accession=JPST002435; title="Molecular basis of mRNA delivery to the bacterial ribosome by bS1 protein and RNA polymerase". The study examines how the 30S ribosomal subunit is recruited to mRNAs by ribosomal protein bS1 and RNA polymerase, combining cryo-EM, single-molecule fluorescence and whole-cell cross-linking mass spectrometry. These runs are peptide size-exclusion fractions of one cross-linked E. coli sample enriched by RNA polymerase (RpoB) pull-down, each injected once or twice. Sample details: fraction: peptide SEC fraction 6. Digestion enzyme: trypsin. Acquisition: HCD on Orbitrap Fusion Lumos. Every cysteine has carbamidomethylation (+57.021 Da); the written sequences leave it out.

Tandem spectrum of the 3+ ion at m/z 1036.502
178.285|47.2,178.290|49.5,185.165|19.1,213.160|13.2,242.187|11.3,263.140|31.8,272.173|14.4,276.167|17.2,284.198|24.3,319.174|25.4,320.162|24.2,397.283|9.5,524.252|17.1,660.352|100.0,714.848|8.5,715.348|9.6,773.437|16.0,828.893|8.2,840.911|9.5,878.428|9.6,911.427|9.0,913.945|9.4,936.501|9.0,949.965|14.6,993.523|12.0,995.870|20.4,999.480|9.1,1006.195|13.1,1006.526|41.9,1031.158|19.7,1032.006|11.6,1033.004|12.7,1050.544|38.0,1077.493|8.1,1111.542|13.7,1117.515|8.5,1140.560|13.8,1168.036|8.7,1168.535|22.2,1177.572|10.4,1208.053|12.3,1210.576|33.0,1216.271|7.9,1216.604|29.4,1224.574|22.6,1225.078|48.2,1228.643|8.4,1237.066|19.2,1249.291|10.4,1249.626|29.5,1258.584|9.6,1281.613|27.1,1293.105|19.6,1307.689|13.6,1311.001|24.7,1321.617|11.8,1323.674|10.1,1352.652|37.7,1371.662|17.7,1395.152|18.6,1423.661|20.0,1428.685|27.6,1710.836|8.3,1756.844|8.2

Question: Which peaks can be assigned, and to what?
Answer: y6 (660.352), b25^2 M+1 (1225.078), y10 (1050.544), y13 (1352.652), y11 (1210.576), b15 (1428.685), y12 (1281.613), y3 (319.174), b25^2 (1224.574), b24^2 M+1 (1168.535), b14 (1371.662), y7 (773.437), y22-H2O^2 (1140.560), b12 (1111.542), y9 (993.523), b15^2 M+1 (715.348), b13 (1258.584), b18^2 (878.428), b19^2 (913.945), y8 (936.501), b10 (911.427), b24^2 (1168.036), b15^2 (714.848), b17^2 (828.893), b23-H2O^2 (1077.493)

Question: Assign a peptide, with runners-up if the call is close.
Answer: HSTGGVGDVTSLM[Oxidation]LGPMVAACGGYIPMISGR 99%